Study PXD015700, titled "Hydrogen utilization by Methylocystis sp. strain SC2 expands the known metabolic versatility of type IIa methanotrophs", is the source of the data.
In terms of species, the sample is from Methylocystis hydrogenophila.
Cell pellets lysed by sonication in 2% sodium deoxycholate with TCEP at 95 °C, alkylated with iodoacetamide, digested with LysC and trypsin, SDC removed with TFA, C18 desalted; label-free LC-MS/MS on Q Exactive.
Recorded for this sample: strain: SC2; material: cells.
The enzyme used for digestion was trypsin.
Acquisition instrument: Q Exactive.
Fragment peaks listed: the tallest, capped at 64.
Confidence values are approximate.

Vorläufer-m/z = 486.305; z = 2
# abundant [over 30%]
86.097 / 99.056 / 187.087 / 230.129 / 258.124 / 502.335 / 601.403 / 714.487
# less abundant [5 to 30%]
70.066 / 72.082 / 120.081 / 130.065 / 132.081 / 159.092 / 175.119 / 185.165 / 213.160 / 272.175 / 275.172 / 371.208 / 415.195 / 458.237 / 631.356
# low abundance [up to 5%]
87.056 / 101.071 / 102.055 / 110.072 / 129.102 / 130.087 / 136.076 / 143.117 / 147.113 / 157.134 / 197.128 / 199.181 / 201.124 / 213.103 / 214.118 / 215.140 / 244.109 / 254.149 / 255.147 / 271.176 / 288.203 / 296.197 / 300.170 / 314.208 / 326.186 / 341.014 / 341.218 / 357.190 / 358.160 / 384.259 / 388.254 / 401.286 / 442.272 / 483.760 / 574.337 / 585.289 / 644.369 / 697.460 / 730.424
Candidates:
1. AWLVTILR, 0.99
Modifications: none; Formula: C47H78N12O10; Calculated mass: 970.5964 Da; Explained intensity: 70%; Bond coverage: 6 of 7; Stretches of unproven order: A1-W2
Peak assignments: 175.12: y1, 288.20: y2, 401.29: y3, 502.34: y4, 601.40: y5, 714.49: y6, 258.12: b2, 371.21: b3, 271.18: y2-17, 384.26: y3-17, 697.46: y6-17, 442.27: y7-17(2+), 230.13: a2, 185.17: internal LV-28, 197.13: internal TI-18, 201.12: internal VT, 213.16: internal LV, 215.14: internal TI, 272.18: internal WL-28, 296.20: internal LVT-18, 300.17: internal WL, 314.21: internal LVT, 72.08: imm V, 86.10: imm L/I, 159.09: imm W
Another precursor seems to contribute: IDEINAAVGWLAGK/3 at m/z 486.26, with 147.11: y1, 275.17: y3, 358.16: b3, 388.25: y4, 574.34: y5, 585.29: b5, 631.36: y6, 730.42: y7